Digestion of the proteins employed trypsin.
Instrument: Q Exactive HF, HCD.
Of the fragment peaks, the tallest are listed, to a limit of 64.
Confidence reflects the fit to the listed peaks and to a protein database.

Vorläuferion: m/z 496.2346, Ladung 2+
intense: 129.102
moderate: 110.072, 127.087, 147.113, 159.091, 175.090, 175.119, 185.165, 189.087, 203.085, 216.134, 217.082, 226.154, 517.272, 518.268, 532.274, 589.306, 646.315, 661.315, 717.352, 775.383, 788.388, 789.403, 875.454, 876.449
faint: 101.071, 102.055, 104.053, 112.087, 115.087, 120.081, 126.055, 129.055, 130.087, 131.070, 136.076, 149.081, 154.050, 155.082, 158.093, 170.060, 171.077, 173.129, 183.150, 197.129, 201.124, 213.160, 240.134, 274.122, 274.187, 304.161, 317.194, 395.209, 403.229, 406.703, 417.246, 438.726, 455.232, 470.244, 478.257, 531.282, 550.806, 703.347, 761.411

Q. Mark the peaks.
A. {"y1 +R": 175.119, "y4 +SQQ": 518.268, "y5 +A": 589.306, "y6 +W": 775.383, "b2 +SE": 217.082, "y1-NH3": 158.093, "a2": 189.087, "imm. Q": 101.071, "imm. E": 102.055, "imm. R-NH3": 112.087, "imm. W": 159.091}

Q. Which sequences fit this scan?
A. SEWASQQR (high, 98%)

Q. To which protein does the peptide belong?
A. PAS domain-containing serine/threonine-protein kinase (Pask, Q8CEE6), residues 678 to 685.

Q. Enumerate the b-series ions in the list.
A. b2.

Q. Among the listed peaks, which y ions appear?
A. y1, y4, y5 and y6.